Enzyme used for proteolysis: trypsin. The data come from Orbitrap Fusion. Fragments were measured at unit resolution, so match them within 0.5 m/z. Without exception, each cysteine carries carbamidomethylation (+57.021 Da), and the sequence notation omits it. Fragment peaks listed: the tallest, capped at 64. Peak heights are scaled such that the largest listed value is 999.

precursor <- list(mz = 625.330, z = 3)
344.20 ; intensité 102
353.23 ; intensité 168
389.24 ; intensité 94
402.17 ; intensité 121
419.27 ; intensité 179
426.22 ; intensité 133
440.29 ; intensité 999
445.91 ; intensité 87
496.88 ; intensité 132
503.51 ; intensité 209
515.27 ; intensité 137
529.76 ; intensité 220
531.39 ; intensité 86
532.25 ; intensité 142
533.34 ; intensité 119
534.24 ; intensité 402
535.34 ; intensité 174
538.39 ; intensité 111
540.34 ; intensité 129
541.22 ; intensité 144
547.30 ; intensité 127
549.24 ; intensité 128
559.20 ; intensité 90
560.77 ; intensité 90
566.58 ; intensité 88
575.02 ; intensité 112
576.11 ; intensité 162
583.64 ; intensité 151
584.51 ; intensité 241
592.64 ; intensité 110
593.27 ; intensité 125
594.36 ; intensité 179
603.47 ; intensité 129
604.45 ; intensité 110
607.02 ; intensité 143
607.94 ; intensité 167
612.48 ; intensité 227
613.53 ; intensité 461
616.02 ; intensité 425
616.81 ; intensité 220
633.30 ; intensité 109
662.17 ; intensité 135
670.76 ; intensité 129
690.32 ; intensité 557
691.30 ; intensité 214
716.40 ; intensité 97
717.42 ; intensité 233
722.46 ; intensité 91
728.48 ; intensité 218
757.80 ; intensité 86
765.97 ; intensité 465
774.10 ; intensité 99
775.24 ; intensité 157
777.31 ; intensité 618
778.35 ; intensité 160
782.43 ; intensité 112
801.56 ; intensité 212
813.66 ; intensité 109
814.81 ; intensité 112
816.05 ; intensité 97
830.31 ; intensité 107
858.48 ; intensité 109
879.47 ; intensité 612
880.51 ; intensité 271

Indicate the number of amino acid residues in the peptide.
18 residues long.

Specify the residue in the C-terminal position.
R, that is, arginine.

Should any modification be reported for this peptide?
Modifications to report: none.

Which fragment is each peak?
[(419.27, "y3 +FPR"), (534.24, "y4 +D"), (633.30, "y5 +V"), (690.32, "y6 +G"), (777.31, "y7 +S"), (594.36, "y11^2"), (722.46, "y13^2 +QK"), (765.97, "y14^2 +S"), (801.56, "y15^2 +A"), (858.48, "y16^2 +N"), (559.20, "b6"), (549.24, "b11^2"), (728.48, "b15^2"), (440.29, "b9-18^2"), (344.20, "b4 or b7^2"), (535.34, "y4 iso1"), (691.30, "y6 iso1"), (778.35, "y7 iso1")]

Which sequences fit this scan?
TGNASQKPLSLSGVDFPR
Est. probability: 99%

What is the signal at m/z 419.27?
It is y3 at m/z 419.27: the last 3 residues (FPR), charge 1+.

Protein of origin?
carotenoid 9,10-dioxygenase (KP509_01G106600, A0A8T2VMP8), residues 457 to 474.

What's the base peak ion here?
At m/z 440.29 the ion is b9-18^2, which denotes the first 9 residues (TGNASQKPL), charge 2+ after loss of water.